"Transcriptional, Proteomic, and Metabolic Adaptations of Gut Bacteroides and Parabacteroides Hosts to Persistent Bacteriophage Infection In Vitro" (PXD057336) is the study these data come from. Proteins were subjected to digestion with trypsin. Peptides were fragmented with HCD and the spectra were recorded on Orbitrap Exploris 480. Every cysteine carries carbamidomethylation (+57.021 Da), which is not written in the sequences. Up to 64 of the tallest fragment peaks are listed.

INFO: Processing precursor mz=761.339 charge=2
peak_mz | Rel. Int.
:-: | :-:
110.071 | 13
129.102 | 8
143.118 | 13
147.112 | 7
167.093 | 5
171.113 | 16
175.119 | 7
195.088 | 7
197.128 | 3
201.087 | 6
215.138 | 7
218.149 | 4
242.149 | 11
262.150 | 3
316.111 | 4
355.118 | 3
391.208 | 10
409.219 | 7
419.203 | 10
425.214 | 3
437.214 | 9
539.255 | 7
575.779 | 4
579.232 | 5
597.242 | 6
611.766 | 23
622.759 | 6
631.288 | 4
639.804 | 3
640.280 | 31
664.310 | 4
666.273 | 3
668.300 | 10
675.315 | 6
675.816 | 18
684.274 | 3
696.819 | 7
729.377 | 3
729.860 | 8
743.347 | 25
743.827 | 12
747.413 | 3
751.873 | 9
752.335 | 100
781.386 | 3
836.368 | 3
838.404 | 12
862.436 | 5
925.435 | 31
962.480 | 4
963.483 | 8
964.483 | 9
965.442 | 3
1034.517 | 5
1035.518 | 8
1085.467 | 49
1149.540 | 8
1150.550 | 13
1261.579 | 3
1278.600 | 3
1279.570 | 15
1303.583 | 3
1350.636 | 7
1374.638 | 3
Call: ELGHCSGIENYSR
Estimated probability: 99%
Elemental formula: C62H96N20O23S
Monoisotopic mass: 1520.6678 Da
Backbone bonds with an ion: 12 of 12
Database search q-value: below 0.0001
Neutral mass: 1520.663 Da
Residues the ladder does not order: none
Identified fragments:
| m/z | ion |
|---|---|
| 110.07 | H immonium |
| 143.12 | LG-CO internal |
| 167.09 | GH-CO internal |
| 171.11 | LG internal |
| 175.12 | y1 |
| 195.09 | GH internal |
| 215.14 | a2 |
| 262.15 | y2 |
| 355.12 | GHC internal |
| 409.22 | a4 |
| 419.20 | b4-H2O |
| 425.21 | y3 |
| 437.21 | b4 |
| 539.26 | y4 |
| 579.23 | b5-H2O |
| 597.24 | b5 |
| 611.77 | y10^2 |
| 640.28 | y11^2 |
| 668.30 | y5 |
| 684.27 | b6 |
| 696.82 | y12^2 |
| 752.34 | precursor-H2O^2 |
| 781.39 | y6 |
| 836.37 | b8-H2O |
| 838.40 | y7 |
| 925.44 | y8 |
| 1085.47 | y9 |